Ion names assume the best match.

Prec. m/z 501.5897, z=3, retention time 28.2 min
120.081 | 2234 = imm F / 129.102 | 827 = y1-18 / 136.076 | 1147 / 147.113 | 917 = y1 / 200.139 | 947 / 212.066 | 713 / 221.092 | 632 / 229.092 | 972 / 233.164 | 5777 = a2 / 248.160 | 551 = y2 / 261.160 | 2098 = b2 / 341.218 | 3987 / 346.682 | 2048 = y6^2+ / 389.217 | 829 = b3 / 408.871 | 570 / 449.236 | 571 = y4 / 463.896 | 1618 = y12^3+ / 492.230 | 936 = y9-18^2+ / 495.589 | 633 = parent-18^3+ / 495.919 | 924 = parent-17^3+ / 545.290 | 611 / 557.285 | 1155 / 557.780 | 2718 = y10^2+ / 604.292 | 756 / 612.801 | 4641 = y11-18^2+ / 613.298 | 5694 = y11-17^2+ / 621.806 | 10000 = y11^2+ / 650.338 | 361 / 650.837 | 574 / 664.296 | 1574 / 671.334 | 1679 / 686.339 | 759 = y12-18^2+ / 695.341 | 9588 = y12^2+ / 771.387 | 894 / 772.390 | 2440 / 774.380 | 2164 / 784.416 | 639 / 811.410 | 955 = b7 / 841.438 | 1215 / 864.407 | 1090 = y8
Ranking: {"LFQIHGN[Deamidated]DKSNTK": "99%"}
Mods: deamidation on N7
Formula: C65H103N19O22
Monoisotopic mass: 1501.7525 Da
Error: -3.5 ppm
Intensity explained: 71%
Precursor neutral mass: 1501.747 Da
Residues the ladder does not order: I4-H5, G6-N7, D8-K9, S10-N11

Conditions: Species of origin: Homo sapiens. Cleavage enzyme: trypsin. Precursor fragmentation: HCD.